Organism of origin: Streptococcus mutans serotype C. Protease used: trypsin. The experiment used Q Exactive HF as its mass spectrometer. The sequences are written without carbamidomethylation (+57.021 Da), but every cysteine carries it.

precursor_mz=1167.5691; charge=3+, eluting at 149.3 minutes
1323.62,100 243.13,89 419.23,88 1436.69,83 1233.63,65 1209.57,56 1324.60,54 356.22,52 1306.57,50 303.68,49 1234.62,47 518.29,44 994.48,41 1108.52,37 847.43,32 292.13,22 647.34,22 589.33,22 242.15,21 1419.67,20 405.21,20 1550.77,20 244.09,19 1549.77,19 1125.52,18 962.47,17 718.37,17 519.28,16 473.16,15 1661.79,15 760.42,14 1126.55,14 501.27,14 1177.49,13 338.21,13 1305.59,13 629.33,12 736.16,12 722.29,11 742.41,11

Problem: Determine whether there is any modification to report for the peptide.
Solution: No, there is none to report.

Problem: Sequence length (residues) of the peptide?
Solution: It has 30 residues.

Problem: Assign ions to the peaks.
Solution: y4 = 419.23, y5 +V = 518.29, y6 +A = 589.33, y7 +E = 718.37, y8 +E = 847.43, y9 +F = 994.48, y10 +N = 1108.52, y11 +T = 1209.57, y12 +N = 1323.62, y13 +L = 1436.69, y14 +I = 1549.77, b2 +EL = 243.13, b3 +I = 356.22, b4 +Y = 519.28, b5 +Q = 647.34, b6 +I = 760.42, b8 +SD = 962.47, y12-18 = 1305.59, y12-17 = 1306.57, y13-17 = 1419.67, b3-18 = 338.21, b4-18 = 501.27, b5-18 = 629.33, b6-18 = 742.41, QI internal = 242.15, NE internal = 244.09, YQ internal = 292.13, IYQ internal = 405.21, NEND internal = 473.16, y14+i = 1550.77

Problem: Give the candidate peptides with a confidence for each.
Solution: ELIYQISDYLNENDIQILNTNFEEAVSNAK
ID confidence: secure, 99%

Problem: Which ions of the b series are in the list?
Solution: b2, b3, b4, b5, b6 and b8.